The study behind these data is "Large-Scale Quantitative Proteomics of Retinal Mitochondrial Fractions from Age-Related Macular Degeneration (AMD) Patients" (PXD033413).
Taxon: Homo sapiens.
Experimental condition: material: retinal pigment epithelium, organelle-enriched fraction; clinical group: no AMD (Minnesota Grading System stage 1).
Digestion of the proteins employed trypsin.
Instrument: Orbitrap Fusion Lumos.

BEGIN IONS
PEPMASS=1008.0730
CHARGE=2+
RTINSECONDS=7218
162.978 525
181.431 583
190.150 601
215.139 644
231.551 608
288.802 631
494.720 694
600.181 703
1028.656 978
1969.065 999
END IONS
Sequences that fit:
1. TISSIQEDLPFLLKPSVK [60%]
Peak identities:
1028.66,y9
215.14,b2